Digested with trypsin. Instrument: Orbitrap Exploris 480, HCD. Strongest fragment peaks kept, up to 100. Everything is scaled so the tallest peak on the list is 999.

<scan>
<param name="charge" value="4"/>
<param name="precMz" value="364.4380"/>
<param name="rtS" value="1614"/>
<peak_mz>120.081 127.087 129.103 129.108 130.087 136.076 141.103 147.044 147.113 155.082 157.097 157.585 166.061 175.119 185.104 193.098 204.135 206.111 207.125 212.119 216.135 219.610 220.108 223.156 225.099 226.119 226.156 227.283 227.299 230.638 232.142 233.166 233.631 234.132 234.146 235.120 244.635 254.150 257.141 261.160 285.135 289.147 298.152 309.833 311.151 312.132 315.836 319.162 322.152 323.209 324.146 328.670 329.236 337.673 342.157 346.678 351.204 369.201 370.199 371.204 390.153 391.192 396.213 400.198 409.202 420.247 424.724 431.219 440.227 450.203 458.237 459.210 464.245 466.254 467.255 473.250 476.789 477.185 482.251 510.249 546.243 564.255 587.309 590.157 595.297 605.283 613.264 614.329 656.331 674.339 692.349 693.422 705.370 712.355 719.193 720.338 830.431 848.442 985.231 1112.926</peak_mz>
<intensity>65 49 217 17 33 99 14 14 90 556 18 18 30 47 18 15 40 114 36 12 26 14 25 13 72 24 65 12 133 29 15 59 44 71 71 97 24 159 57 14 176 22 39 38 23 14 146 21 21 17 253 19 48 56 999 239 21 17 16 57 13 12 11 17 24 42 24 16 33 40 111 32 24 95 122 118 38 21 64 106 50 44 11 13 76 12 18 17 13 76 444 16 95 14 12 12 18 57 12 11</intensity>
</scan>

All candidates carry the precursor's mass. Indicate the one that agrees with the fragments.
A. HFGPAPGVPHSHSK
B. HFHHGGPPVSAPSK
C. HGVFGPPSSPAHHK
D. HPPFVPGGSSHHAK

Chosen: A (HFGPAPGVPHSHSK). The number of matched b and y ions is 17 for A, 3 for B, 7 for C and 2 for D.

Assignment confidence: secure, 99%
Peak identities:
Imm-F: 120.081
GP-CO internal: 127.087
y1-H2O: 129.103
y1-NH3: 130.087
y1: 147.113
GP internal: 155.082
GV internal: 157.097
PH-CO internal: 207.125
y2-H2O: 216.135
b4++: 220.108
HS internal: 225.099
GPA internal: 226.119
y2: 234.146
PH internal: 235.120
PGV internal: 254.150
a2: 257.141
b2: 285.135
y5-H2O++: 289.147
y5++: 298.152
SHS internal: 312.132
y9+++: 315.836
PHS internal: 322.152
b3-H2O: 324.146
y6-H2O++: 337.673
b3: 342.157
y6++: 346.678
PGVP internal: 351.204
y3: 371.204
y7++: 396.213
y8++: 424.724
y4-H2O: 440.227
y4: 458.237
PHSH internal: 459.210
y9-H2O++: 464.245
y9++: 473.250
a5: 482.251
b5: 510.249
PHSHS internal: 546.243
y5: 595.297
y6-H2O: 674.339
y6: 692.349
y8-H2O: 830.431
y8: 848.442